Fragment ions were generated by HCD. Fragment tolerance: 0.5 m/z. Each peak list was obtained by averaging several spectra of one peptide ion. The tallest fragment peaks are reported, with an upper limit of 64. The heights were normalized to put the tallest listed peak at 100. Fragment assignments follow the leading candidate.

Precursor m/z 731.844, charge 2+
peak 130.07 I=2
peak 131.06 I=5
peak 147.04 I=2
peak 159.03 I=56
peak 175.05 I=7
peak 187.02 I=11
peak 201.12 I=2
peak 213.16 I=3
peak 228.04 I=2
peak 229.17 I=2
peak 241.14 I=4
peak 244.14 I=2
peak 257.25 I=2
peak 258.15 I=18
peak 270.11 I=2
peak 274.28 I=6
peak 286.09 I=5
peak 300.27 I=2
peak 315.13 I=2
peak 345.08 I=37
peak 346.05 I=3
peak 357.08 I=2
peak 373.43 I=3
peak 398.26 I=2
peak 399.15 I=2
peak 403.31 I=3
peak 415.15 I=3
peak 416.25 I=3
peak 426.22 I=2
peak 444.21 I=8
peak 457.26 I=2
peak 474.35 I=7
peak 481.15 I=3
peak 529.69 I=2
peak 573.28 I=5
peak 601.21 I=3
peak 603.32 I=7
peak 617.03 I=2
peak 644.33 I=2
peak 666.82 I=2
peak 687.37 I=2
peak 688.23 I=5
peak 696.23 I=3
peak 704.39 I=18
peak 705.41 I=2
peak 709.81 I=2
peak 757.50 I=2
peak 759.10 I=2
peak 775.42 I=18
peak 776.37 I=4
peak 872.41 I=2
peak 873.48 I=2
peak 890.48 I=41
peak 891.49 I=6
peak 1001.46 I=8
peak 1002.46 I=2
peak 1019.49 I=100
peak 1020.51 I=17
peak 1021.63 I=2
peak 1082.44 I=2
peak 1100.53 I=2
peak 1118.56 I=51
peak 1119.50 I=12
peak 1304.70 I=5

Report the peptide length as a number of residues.
Residue count: 13.

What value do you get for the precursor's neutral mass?
It is 1461.673 Da, since (m/z − 1.00728) × 2 gives that value.

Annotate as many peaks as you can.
{"y1 +R": 175.05, "y2 +V": 274.28, "y3 +E": 403.31, "y4 +A": 474.35, "y5 +E": 603.32, "y6 +T": 704.39, "y7 +A": 775.42, "y8 +D": 890.48, "y9 +E": 1019.49, "y10 +V": 1118.56, "y11 +W": 1304.70, "b3 +SAW": 345.08, "b4 +V": 444.21, "b5 +E": 573.28, "b6 +D": 688.23, "y4-17": 457.26, "y8-18": 872.41, "y9-18": 1001.46, "y10-18": 1100.53, "b4-18": 426.22, "a2": 131.06, "y6 iso1": 705.41, "y7 iso1": 776.37, "y8 iso1": 891.49, "y9 iso1": 1020.51, "y10 iso1": 1119.50}

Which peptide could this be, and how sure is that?
SAWVEDATEAEVR (99%)

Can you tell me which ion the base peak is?
m/z 1019.49 = y9; the last 9 residues (EDATEAEVR), charge 1+.

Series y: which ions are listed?
y1, y2, y3, y4, y5, y6, y7, y8, y9, y10 and y11.

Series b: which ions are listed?
b3, b4, b5 and b6.